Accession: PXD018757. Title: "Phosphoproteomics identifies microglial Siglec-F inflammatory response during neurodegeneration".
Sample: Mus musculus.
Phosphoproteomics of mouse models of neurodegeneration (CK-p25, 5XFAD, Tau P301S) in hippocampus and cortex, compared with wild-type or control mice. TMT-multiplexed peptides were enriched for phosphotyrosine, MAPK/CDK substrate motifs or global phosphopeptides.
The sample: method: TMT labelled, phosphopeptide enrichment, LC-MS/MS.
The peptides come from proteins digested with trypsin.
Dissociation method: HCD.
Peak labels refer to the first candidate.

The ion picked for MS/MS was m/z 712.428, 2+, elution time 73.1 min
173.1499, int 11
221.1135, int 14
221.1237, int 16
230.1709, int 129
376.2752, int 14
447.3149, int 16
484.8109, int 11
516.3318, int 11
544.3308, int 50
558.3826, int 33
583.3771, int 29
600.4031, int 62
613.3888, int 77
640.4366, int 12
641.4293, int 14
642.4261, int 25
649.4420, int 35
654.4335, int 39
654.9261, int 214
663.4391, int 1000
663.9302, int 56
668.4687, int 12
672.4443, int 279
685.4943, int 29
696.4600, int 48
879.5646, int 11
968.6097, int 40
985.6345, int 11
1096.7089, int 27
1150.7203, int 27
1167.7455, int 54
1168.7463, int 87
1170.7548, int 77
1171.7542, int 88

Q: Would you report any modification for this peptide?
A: Yes, a TMT 6/10/11-plex tag on the N-terminus, phosphorylation on S6 and a TMT 6/10/11-plex tag on K8.

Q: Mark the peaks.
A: y1 = 376.2752 | y2 = 447.3149 | b3 = 600.4031 | y3-98 = 516.3318 | y4-98 = 613.3888 | b3-17 = 583.3771 | b4-17 = 696.4600 | b6-98 = 879.5646 | precursor-98^2+ = 663.4391 | intact tag = 230.1709

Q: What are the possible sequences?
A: [TMT6plex]-LTRIPS[Phospho]AK[TMT6plex]
Conf.: 99%

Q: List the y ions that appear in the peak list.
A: y1 and y2.

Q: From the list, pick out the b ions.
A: b3.

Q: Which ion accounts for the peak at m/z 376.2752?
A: m/z 376.2752 represents y1, namely the last residue (K), charge 1+.